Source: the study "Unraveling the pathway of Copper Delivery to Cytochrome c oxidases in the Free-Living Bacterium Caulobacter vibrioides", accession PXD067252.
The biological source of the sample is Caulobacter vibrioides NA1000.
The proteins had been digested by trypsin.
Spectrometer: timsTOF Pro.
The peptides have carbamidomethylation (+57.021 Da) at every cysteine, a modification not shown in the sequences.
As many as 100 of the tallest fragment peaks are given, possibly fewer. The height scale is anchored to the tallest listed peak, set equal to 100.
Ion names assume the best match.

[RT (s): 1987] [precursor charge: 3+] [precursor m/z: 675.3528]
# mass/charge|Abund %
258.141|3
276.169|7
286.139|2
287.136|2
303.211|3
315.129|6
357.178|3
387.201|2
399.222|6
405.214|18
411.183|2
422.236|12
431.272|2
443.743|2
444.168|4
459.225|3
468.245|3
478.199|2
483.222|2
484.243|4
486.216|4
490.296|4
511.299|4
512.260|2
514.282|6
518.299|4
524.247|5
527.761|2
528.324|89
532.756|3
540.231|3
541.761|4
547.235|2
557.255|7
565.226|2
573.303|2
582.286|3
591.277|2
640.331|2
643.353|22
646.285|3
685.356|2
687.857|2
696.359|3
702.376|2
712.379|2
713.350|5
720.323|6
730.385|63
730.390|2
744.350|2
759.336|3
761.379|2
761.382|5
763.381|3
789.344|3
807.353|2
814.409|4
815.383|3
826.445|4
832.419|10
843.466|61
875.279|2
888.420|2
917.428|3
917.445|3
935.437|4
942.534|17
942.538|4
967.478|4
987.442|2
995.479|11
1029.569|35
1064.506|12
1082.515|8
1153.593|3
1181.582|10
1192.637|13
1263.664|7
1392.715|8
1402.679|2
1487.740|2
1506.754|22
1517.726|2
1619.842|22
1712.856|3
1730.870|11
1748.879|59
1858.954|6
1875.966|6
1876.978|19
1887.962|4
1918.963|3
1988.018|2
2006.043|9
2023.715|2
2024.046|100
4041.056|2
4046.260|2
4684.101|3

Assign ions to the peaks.
b2 at 276.169; y2 at 303.211; NEA internal at 315.129; y6-NH3++ at 357.178; b3-H2O at 387.201; b3 at 405.214; y7++ at 422.236; y3 at 431.272; EINE internal at 486.216; y4-NH3 at 511.299; b4 at 518.299; y4 at 528.324; b9-H2O++ at 532.756; b9++ at 541.761; b10-H2O++ at 582.286; y5 at 643.353; y12-H2O++ at 687.857; y6-H2O at 712.379; y6-NH3 at 713.350; y6 at 730.385; b6-NH3 at 744.350; b6 at 761.382; b7-H2O at 814.409; y7-NH3 at 826.445; b7 at 832.419; y7 at 843.466; y8 at 942.538; b8 at 995.479; y9 at 1029.569; b9-H2O at 1064.506; b9 at 1082.515; a10 at 1153.593; b10 at 1181.582; y10 at 1192.637; y11 at 1263.664; y12 at 1392.715; y13 at 1506.754; y14 at 1619.842; y15-H2O at 1730.870; y15 at 1748.879; y16-H2O at 1858.954; y16 at 1876.978; precursor at 2024.046

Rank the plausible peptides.
FKEINEAYSVLSDPQKR
Posterior probability: 0.99

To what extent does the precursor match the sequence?
Computed m/z 675.3531, giving -0.4 ppm error.